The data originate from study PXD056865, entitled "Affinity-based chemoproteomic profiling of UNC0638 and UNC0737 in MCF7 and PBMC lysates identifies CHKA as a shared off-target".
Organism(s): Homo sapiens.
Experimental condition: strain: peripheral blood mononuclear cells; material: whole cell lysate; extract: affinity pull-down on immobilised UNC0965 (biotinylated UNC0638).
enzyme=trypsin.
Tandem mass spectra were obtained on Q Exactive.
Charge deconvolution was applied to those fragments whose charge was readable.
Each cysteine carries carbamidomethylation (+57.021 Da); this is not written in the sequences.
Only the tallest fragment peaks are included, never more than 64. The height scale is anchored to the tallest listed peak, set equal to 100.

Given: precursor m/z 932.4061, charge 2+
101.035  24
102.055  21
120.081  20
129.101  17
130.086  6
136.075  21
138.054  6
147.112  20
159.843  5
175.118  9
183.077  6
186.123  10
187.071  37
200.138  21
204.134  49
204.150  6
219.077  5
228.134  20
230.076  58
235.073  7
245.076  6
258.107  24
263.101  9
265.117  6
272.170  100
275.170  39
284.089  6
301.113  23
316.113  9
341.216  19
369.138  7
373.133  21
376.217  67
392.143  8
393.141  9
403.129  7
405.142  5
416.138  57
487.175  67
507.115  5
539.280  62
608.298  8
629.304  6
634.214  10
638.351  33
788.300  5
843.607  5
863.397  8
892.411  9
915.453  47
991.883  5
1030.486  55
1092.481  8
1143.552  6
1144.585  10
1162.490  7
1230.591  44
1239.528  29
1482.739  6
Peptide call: (+43.01)-GEADAM(+15.99)SLDGGYVYTAGK (good, 85%); other (speculative, 15%)
Intensity explained: 69% | Backbone bonds with an ion: 15 of 17 | Protein match: Lactotransferrin (LTF, P02788) | Protein positions: 406-423 | Measured neutral mass: 1862.798 Da | Order not shown by the fragments: G10-Y12
Peak annotations: 101.04: b1, 102.06: Imm-E, 129.10: y1-H2O, 130.09: y1-NH3, 136.08: Imm-Y, 147.11: y1, 186.12: y2-H2O, 187.07: internal AD, 204.13: y2, 219.08: internal AM(+15.99), 230.08: b2, 235.07: internal M(+15.99)S, 258.11: internal ADA, 265.12: internal YT, 275.17: y3, 301.11: b3, 316.11: internal EAD, 376.22: y4, 393.14: internal DGGY, 405.14: internal ADAM(+15.99), 416.14: b4, 487.18: b5, 539.28: y5, 634.21: b6, 638.35: y6, 915.45: y9, 1030.49: y10, 1143.55: y11, 1230.59: y12